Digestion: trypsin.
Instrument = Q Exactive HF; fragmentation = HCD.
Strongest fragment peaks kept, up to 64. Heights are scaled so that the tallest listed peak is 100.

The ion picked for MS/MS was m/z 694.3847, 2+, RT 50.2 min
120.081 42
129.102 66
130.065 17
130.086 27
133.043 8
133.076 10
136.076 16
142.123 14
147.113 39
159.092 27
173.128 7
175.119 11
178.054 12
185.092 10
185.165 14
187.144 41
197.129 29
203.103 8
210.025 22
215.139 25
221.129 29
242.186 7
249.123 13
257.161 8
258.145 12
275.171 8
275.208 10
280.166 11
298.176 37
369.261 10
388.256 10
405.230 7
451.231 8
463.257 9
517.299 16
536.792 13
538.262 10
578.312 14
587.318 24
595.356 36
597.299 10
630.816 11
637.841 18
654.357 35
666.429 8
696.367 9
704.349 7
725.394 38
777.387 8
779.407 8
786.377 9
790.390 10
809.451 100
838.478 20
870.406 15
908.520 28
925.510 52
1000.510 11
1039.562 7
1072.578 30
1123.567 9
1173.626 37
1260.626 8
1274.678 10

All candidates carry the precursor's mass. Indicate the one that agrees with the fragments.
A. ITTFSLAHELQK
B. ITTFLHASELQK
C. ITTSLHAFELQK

A
Counting the matched b and y ions gives 17 for A, 14 for B and 12 for C.

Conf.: firm, 99%
Ions assigned: 120.081 -> Imm-F, 129.102 -> y1-H2O, 130.086 -> y1-NH3, 147.113 -> y1, 185.092 -> TT-H2O internal, 187.144 -> a2, 197.129 -> b2-H2O, 203.103 -> TT internal, 215.139 -> b2, 221.129 -> TF-CO internal, 249.123 -> TF internal, 257.161 -> y2-H2O, 258.145 -> y2-NH3, 275.171 -> y2, 298.176 -> b3-H2O, 388.256 -> y3, 451.231 -> LAHE internal, 463.257 -> b4, 517.299 -> y4, 536.792 -> y9^2+, 578.312 -> y10-H2O^2+, 587.318 -> y10^2+, 637.841 -> y11^2+, 654.357 -> y5, 725.394 -> y6, 838.478 -> y7, 925.510 -> y8, 1000.510 -> b9, 1072.578 -> y9, 1173.626 -> y10, 1274.678 -> y11